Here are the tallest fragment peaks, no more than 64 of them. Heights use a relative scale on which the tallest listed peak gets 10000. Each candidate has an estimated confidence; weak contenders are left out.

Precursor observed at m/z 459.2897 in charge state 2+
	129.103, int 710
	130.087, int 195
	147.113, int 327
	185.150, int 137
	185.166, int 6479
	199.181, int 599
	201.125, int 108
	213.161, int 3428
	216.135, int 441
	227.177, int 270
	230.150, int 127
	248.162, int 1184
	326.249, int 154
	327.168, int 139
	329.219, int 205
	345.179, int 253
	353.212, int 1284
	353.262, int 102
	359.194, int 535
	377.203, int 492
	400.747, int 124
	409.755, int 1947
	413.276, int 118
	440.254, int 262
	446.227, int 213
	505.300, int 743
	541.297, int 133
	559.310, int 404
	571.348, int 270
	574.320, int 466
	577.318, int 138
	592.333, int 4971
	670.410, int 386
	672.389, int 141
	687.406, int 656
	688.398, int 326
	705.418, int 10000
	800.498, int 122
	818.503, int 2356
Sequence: VLISKETK
Assignment confidence: 0.99
Protein: Chaperone protein HtpG (htpG, A0A4P6HHB8) | Measured neutral mass: 916.565 Da
Marked peaks:
	129.103, int 710 [y1-H2O]
	130.087, int 195 [y1-NH3]
	147.113, int 327 [y1]
	185.150, int 137 [unknown]
	185.166, int 6479 [a2]
	199.181, int 599 [int LI-CO]
	201.125, int 108 [int IS]
	213.161, int 3428 [b2]
	216.135, int 441 [int SK]
	227.177, int 270 [int LI]
	230.150, int 127 [y2-H2O]
	248.162, int 1184 [y2]
	326.249, int 154 [b3]
	327.168, int 139 [int SKE-H2O]
	329.219, int 205 [int ISK]
	345.179, int 253 [int SKE]
	353.212, int 1284 [y6^2+]
	353.262, int 102 [unknown]
	359.194, int 535 [y3-H2O]
	377.203, int 492 [y3]
	400.747, int 124 [y7-H2O^2+]
	409.755, int 1947 [y7^2+]
	413.276, int 118 [b4]
	440.254, int 262 [unknown]
	446.227, int 213 [int SKET]
	505.300, int 743 [y4]
	541.297, int 133 [unknown]
	559.310, int 404 [unknown]
	571.348, int 270 [unknown]
	574.320, int 466 [y5-H2O]
	577.318, int 138 [unknown]
	592.333, int 4971 [y5]
	670.410, int 386 [b6]
	672.389, int 141 [unknown]
	687.406, int 656 [y6-H2O]
	688.398, int 326 [y6-NH3]
	705.418, int 10000 [y6]
	800.498, int 122 [y7-H2O]
	818.503, int 2356 [y7]

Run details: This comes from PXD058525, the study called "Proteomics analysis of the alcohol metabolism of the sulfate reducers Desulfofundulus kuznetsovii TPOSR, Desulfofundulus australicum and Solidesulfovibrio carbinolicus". Recorded for this sample: material: cells; genotype: wild type; treatment: electron donor: methanol; dose: 20 mM; medium: sulfate basal medium with cobalt and vitamin B12; time: mid-exponential phase. For digestion, trypsin was used. Run on Orbitrap Exploris 480, fragmented with HCD.